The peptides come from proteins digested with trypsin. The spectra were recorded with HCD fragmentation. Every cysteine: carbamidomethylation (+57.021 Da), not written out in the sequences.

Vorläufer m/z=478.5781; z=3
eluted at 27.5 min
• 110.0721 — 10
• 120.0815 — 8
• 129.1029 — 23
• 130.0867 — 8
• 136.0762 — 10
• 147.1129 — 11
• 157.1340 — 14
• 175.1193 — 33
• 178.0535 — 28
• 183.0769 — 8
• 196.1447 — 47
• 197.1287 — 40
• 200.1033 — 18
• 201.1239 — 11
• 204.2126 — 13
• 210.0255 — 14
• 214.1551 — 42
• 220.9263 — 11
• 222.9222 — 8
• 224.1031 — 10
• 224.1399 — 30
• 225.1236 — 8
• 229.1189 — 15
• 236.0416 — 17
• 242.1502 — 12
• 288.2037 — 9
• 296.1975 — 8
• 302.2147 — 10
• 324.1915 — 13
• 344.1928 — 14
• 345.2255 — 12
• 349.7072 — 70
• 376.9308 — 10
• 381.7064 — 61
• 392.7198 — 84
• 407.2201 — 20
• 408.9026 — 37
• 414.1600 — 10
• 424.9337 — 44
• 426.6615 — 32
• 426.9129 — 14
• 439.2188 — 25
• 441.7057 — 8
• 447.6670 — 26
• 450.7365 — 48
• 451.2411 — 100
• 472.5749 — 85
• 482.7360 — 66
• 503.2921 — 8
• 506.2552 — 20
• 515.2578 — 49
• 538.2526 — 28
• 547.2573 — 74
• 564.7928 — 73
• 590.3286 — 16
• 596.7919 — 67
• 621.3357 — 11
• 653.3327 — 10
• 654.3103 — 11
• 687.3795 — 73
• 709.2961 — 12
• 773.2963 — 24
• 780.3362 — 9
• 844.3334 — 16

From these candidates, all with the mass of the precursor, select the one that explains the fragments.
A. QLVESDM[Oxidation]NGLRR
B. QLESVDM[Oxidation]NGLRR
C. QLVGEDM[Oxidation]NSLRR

Best fit: A
Matched ions (b and y): 8 for A, 6 for B and 5 for C.

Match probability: 0.99
Interpreted peaks: 175.1193 -> y(1), 214.1551 -> a(2), 224.1399 -> b(2)-H2O, 225.1236 -> b(2)-NH3, 242.1502 -> b(2), 324.1915 -> b(3)-NH3, 349.7072 -> y(6)-CH4SO 2+, 381.7064 -> y(6) 2+, 407.2201 -> y(7)-CH4SO 2+, 439.2188 -> y(7) 2+, 450.7365 -> y(8)-CH4SO 2+, 472.5749 -> precursor-H2O 3+, 482.7360 -> y(8) 2+, 515.2578 -> y(9)-CH4SO 2+, 538.2526 -> y(9)-H2O 2+, 547.2573 -> y(9) 2+, 564.7928 -> y(10)-CH4SO 2+, 596.7919 -> y(10) 2+, 621.3357 -> y(11)-CH4SO 2+, 653.3327 -> y(11) 2+, 654.3103 -> b(6)-H2O